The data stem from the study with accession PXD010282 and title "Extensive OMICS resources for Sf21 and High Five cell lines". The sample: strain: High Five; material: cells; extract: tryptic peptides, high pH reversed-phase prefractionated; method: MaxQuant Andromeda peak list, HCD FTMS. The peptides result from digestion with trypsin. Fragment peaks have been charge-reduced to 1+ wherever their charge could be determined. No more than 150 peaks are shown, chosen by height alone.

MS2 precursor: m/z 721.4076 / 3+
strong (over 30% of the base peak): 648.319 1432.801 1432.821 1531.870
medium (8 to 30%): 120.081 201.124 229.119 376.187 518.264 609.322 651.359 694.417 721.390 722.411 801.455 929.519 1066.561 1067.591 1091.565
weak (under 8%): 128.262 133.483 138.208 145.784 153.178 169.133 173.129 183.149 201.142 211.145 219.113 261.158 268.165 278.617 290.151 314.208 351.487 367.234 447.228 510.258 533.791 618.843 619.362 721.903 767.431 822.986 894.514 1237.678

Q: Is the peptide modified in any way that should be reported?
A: Modifications to report: none.

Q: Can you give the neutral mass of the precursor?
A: The calculation (m/z − 1.00728) × 3 returns 2161.201 Da.

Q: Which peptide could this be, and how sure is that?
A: DLFAALVPVAVHQALQTAAAR [very strong, 99%]

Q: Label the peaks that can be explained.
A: 120.081 Imm-F | 201.124 a2 | 219.113 int. FA | 229.119 b2 | 261.158 int. LF | 268.165 int. PVA | 290.151 int. FAA | 367.234 int. VPVA | 376.187 b3 | 447.228 b4 | 518.264 b5 | 533.791 y10 2+ | 618.843 y12 2+ | 801.455 y8 | 822.986 y16 2+ | 929.519 y9 | 1066.561 y10 | 1432.801 b14 | 1531.870 y15

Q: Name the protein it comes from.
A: Programmed cell death 6-interacting protein (LOC113493341, A0A7E5VFQ6, Trichoplusia ni), residues 366 to 386.